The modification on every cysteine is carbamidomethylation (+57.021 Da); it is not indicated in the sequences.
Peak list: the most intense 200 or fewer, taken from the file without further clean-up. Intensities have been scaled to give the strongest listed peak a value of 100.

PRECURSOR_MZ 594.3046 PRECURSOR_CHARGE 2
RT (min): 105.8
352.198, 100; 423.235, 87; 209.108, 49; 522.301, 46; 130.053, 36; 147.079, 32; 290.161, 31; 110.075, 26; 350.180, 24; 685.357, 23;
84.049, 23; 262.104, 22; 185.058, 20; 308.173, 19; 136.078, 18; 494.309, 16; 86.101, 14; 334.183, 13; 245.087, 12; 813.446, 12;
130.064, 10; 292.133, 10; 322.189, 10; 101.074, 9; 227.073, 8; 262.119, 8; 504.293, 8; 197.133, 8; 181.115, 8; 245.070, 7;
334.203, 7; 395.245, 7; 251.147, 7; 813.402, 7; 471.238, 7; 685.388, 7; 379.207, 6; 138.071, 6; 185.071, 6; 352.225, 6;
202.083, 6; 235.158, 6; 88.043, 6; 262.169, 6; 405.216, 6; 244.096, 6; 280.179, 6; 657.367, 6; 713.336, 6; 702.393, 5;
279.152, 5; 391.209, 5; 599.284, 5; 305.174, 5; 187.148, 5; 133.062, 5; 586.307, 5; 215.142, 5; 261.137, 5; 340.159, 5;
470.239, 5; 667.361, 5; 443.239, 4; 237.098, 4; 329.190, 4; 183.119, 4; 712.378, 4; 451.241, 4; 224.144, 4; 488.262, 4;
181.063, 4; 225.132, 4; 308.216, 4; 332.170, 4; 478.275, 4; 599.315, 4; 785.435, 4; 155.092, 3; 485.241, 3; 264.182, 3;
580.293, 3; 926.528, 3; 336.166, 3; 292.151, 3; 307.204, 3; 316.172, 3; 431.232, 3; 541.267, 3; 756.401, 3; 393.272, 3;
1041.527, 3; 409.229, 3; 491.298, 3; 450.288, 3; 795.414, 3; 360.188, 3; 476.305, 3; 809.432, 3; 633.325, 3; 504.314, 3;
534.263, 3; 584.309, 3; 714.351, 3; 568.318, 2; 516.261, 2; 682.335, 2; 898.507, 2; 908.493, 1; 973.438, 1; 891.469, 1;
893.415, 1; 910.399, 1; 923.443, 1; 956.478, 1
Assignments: 136.08 -> Y immonium, 147.08 -> y1, 187.15 -> a2, 197.13 -> b2-H2O, 215.14 -> b2, 244.10 -> y2-H2O, 262.10 -> y2, 308.17 -> internal HAV, 322.19 -> internal LHA, 334.18 -> b3-H2O, 352.20 -> b3, 405.22 -> internal YQL, 423.24 -> b4, 471.24 -> internal HAVY, 485.24 -> y4-H2O, 494.31 -> a5, 504.29 -> b5-H2O, 522.30 -> b5, 667.36 -> b6-H2O, 685.36 -> b6, 795.41 -> b7-H2O, 908.49 -> b8-H2O, 926.53 -> b8, 1041.53 -> b9
Ranked matches: {"TLHAVYQLDQ": 0.99}
Mass error: -3.0 ppm
Matched intensity: 43%
Protein match: Aspartokinase (lysC, O25827)
Protein positions: 396-405
Measured neutral mass: 1186.595 Da
Stretches of unproven order: T1-L2, Q7-L8

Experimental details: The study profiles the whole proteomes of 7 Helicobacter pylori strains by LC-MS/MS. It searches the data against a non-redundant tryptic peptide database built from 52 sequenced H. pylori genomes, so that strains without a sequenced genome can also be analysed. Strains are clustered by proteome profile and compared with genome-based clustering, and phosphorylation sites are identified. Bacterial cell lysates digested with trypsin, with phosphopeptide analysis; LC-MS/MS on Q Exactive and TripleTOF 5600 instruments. Experimental condition: organism: Helicobacter pylori. enzyme=trypsin.